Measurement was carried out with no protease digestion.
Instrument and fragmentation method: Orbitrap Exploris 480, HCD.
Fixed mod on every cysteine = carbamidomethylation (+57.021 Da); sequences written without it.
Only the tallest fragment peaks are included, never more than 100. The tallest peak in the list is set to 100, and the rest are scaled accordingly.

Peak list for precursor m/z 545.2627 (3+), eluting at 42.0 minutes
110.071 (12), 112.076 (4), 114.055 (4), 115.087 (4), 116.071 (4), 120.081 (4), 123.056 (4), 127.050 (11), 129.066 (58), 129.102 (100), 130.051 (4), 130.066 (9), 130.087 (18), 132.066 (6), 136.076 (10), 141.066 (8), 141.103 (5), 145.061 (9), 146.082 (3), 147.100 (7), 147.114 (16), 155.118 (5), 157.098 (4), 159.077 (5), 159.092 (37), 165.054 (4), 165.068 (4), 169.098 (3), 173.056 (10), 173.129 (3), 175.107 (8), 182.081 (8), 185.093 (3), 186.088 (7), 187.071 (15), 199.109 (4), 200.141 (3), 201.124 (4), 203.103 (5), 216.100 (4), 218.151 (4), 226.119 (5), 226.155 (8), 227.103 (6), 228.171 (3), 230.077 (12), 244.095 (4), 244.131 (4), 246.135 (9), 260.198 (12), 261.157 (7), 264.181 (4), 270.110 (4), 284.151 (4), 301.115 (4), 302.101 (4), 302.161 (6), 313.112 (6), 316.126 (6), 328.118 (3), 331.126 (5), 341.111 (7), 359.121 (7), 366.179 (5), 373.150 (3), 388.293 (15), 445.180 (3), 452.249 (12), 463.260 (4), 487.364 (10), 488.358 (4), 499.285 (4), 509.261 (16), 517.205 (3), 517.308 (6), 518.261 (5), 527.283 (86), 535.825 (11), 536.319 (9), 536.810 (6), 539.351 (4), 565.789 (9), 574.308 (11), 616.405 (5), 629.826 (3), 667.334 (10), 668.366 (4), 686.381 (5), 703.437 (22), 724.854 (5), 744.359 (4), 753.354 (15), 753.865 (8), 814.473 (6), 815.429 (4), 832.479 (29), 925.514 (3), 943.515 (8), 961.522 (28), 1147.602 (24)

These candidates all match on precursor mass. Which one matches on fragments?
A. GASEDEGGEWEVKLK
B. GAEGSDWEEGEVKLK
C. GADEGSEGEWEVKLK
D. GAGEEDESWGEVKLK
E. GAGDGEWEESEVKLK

Option E.

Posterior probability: 0.99
Peak assignments:
147.114,y1
260.198,y2
388.293,y3
487.364,y4
616.405,y5
703.437,y6
832.479,y7
961.522,y8
1147.602,y9
574.308,y9++
667.334,y11++
724.854,y12++
753.354,y13++
129.066,b2
186.088,b3
301.115,b4
129.102,y1-H2O
130.087,y1-NH3
814.473,y7-H2O
943.515,y8-H2O
565.789,y9-NH3++
629.826,y10-H2O++
744.359,y13-H2O++
230.077,internal-GDG
244.095,internal-AGD
302.101,internal-DGE
359.121,internal-GDGE
373.150,internal-GEW
159.092,Imm-W